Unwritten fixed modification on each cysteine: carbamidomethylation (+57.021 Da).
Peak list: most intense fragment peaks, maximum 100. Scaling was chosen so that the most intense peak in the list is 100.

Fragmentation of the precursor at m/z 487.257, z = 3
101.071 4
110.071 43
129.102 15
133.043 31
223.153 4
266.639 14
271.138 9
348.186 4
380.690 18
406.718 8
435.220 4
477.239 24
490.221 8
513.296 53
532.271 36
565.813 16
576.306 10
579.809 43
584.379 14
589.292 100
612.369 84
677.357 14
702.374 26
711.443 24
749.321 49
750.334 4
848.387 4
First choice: KGEVVVVCGPSGSGK (confidence 99%)
Molecular formula: C61H106N18O21S | Calculated mass: 1458.7501 Da | Share of listed intensity explained: 63% | Cleavages seen: 7 of 14 | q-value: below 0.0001 | Species: Pseudomonas putida | Neutral mass: 1458.749 Da | Order taken from the database: K1-V5, G12-K15
Peaks accounted for:
mz,ion
129.102,y1-H2O
133.043,C(cam) immonium
266.639,y6²⁺
348.186,y4
435.220,y5
513.296,b5
532.271,y6
589.292,y7
612.369,b6
711.443,b7
749.321,y8
848.387,y9

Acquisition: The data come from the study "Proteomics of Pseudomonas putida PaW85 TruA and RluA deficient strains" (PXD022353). The sample was sourced from Pseudomonas putida KT2440. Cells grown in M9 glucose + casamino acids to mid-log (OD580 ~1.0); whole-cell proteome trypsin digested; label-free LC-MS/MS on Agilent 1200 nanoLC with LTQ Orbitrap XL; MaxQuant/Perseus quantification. The sample: strain: PaW85 (KT2440 isogenic); material: whole cells; genotype: rluA deletion; medium: M9 glucose + casamino acids; time: mid-log phase. The proteins underwent trypsin digestion. Measurements were performed with LTQ Orbitrap XL as the instrument.